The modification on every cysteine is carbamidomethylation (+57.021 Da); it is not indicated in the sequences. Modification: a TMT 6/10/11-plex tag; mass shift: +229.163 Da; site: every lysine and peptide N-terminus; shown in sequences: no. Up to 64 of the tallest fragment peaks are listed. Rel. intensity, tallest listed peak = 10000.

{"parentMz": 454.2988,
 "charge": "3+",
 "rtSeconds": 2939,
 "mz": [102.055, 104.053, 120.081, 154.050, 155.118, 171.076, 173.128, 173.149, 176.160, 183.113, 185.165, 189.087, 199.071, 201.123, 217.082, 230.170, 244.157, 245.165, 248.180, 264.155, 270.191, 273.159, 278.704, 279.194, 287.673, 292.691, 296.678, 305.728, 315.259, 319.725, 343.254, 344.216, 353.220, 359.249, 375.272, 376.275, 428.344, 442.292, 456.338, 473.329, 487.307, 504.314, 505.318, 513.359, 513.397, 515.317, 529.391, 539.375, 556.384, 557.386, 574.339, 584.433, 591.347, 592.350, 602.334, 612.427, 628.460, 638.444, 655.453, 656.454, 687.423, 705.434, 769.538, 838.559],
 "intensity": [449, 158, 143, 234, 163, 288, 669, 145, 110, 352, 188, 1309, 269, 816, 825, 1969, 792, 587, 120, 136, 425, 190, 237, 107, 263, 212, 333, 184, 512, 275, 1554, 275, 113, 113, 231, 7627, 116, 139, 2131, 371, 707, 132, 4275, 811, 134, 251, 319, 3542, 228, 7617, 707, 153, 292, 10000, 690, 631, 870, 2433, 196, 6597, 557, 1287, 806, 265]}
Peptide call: ILTVLSEK
Certainty: firm, 99%
Precursor error: +0.2 ppm
Matched intensity: 88%
Backbone bonds with an ion: 7 of 7
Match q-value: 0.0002
Taxon: Oceanidesulfovibrio marinus
Explained peaks: imm. E (102.055) | internal TV-CO (173.128) | internal TV-H2O (183.113) | internal SE-CO (189.087) | internal SE-H2O (199.071) | internal TV (201.123) | internal SE (217.082) | whole tag (230.170) | y(2)-H2O^2+ (244.157) | y(3)-H2O^2+ (287.673) | y(3)^2+ (296.678) | a(1) (315.259) | b(1) (343.254) | y(4)-H2O^2+ (344.216) | y(4)^2+ (353.220) | y(1)-NH3 (359.249) | y(1) (376.275) | a(2) (428.344) | b(2) (456.338) | y(2)-H2O (487.307) | y(2) (505.318) | a(3) (529.391) | b(3)-H2O (539.375) | b(3) (557.386) | y(3)-H2O (574.339) | y(3) (592.350) | a(4) (628.460) | b(4)-H2O (638.444) | b(4) (656.454) | y(4)-H2O (687.423) | y(4) (705.434) | b(5) (769.538) | b(6)-H2O (838.559)

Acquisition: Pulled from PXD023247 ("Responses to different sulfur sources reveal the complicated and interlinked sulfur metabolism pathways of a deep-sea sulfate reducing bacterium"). Organism(s): Oceanidesulfovibrio marinus. Proteins were digested with trypsin. Tandem mass spectra were obtained on Q Exactive Plus by means of HCD fragmentation.